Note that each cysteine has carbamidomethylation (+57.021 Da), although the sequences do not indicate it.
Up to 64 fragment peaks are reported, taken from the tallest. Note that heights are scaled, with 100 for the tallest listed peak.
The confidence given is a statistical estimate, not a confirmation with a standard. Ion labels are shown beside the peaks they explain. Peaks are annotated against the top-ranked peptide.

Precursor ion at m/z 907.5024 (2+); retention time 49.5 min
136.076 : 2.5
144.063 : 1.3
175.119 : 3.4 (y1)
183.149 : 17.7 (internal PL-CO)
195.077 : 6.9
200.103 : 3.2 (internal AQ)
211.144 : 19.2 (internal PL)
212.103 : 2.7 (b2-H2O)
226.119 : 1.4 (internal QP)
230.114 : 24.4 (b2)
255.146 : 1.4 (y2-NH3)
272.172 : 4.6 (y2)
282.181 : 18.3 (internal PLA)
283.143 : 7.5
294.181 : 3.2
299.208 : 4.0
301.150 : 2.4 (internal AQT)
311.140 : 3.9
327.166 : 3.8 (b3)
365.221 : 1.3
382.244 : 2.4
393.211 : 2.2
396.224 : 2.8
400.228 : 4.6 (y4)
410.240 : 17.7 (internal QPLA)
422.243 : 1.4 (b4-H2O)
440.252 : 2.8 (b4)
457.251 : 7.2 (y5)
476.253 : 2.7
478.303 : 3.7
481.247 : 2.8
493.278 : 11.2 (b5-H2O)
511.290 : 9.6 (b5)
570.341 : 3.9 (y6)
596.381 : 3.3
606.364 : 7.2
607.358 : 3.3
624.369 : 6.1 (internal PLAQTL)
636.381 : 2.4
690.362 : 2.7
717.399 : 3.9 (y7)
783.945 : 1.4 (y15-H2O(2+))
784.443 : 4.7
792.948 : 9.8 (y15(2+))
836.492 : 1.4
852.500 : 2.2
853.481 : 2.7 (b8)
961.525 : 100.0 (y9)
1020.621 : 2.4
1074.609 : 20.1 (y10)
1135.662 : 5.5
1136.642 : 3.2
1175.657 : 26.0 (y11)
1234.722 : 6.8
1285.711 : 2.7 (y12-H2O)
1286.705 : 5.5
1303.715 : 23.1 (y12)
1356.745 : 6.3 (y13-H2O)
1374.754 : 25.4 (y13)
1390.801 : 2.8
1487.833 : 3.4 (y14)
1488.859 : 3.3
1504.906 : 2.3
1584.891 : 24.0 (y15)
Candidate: TQPLAQTLPFFLGGAPR
ID confidence: 99%
Modified residues: none
Chemical formula: C85H132N22O22
Precursor error: +0.9 ppm
Share of listed intensity explained: 80%
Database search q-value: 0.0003

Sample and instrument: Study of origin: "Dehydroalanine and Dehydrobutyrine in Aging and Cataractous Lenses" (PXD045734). The material is from Homo sapiens. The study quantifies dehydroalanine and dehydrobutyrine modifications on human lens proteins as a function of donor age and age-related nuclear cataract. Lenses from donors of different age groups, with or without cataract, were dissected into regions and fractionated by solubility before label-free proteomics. Experimental condition: material: lens fiber cells; extract: urea-insoluble fraction. For digestion, trypsin was used. Tandem mass spectra were obtained on Q Exactive by means of HCD fragmentation.